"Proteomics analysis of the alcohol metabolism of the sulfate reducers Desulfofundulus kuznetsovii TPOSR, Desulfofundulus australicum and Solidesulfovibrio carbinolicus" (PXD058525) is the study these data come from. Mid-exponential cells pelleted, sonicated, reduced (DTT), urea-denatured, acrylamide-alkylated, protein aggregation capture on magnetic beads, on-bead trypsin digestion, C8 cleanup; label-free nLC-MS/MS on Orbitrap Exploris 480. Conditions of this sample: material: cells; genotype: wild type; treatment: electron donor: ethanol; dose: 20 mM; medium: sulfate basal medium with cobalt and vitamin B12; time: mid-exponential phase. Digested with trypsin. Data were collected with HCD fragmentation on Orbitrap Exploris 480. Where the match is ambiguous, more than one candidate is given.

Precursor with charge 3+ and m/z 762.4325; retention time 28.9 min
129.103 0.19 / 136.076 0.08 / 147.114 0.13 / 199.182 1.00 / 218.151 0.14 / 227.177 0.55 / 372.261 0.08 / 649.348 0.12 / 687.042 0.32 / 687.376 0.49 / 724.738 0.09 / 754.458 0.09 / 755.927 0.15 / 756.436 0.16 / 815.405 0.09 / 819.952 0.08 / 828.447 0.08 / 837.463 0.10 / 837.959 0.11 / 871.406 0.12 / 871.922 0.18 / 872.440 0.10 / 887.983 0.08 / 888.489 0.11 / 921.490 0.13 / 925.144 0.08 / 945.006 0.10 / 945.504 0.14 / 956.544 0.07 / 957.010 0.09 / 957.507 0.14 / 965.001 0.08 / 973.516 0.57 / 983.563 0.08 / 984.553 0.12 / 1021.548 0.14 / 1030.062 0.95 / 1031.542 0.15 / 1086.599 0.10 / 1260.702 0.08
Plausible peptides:
- IILGNTYHLYLRPGDELVAK (99%)
PTMs: none
Formula: C106H169N27O29
Precursor error: +7.7 ppm
Matched intensity: 78%
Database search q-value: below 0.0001
Measured neutral mass: 2284.276 Da
What each peak is: 199.18 = a2 | 1030.06 = y18++ | 973.52 = y17++ | 227.18 = b2 | 687.38 = y18+++ isotope | 687.04 = y18+++ | 129.10 = y1-H2O | 755.93 = y13++ | 218.15 = y2 | 1021.55 = y18-NH3++ | 945.50 = y16++ isotope | 147.11 = y1 | 984.55 = y9 | 649.35 = y17+++ | 888.49 = y15++ isotope | 837.96 = y14++ isotope | 1086.60 = y19++ | 945.01 = y16++ | 837.46 = y14++ | 724.74 = y19+++ | 828.45 = y8 | 965.00 = y17-NH3++ | 136.08 = imm. Y | 887.98 = y15++ | 1260.70 = y11